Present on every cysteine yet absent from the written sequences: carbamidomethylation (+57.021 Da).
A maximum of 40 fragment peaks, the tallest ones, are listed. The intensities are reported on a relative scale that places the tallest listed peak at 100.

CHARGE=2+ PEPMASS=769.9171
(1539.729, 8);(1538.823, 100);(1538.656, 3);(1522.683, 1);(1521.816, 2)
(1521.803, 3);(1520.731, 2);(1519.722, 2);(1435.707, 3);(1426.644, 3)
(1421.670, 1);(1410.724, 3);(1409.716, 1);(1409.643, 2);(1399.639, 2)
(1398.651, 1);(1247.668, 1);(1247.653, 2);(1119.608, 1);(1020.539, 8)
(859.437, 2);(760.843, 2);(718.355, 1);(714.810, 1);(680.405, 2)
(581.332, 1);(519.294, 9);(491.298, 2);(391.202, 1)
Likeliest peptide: KYGAVPQDVYTGLK
Conf.: 90%
Competing matches: none
Modified residues: none
Elemental formula: C71H111N17O21
Precursor error: +3.6 ppm
Matched intensity: 75%
Cleavages seen: 6 of 13
Precursor neutral mass: 1537.820 Da
Residues whose order the peaks leave open: G3-A4, P6-D8, Y10-K14
Assignments:
y_5	581.332
y_6	680.405
y_9	1020.539
y_10	1119.608
y_12	1247.668
y_13	1410.724
b_5	519.294
b_8	859.437
a_5	491.298
precursor	1538.823

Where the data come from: The origin of the sample is Chryseobacterium nematophagum. The sample: material: culture supernatant (secreted proteins); genotype: wild type; time: overnight culture; extract: TCA precipitation. Protease for the digest: trypsin. For these measurements the instrument was timsTOF HT.